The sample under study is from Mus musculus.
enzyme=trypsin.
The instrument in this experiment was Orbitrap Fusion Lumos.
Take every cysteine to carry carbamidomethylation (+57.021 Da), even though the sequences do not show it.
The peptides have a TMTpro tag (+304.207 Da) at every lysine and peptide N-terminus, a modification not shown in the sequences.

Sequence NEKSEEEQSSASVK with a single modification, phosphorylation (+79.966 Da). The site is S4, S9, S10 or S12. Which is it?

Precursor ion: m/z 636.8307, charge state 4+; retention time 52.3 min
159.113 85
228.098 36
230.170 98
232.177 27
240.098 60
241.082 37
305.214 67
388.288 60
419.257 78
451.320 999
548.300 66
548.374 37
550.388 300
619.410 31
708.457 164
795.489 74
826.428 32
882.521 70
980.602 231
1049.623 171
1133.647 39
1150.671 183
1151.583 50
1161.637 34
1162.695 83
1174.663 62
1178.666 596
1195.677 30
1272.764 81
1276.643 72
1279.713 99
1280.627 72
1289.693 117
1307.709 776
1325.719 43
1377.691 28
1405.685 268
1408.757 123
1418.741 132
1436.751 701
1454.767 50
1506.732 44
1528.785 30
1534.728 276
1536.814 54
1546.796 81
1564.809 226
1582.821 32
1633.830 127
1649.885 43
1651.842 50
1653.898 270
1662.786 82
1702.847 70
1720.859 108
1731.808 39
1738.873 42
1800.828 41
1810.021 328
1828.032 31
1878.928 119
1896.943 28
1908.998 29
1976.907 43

S4, not S9, is consistent with b6 at 1405.685, b7 at 1534.728 and b8 at 1662.786. For b6 at 1405.685, b7 at 1534.728 and b8 at 1662.786, S4 gives a match and placement on S10 gives none. Compatible with y4 at 708.457, b6 at 1405.685 and b7 at 1534.728: S4. Not compatible: S12. The site of modification is S4; the peptide is NEKS(+79.97)EEEQSSASVK.

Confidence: 99%
Interpreted peaks: whole tag 305.214, b1 419.257, y1 451.320, b2 548.300, y2 550.388, y3-H2O 619.410, y4 708.457, y5 795.489, b9-H3PO4++ 826.428, y6 882.521, b3 980.602, b4-H3PO4 1049.623, b5-H3PO4 1178.666, b5 1276.643, b6-H3PO4 1307.709, a6 1377.691, b6 1405.685, b7-H3PO4 1436.751, a7 1506.732, b7 1534.728, b8-H3PO4 1564.809, b9-H3PO4 1651.842, b8 1662.786, b9-H2O 1731.808, b10-H3PO4 1738.873, b12-H3PO4 1896.943, b12-H2O 1976.907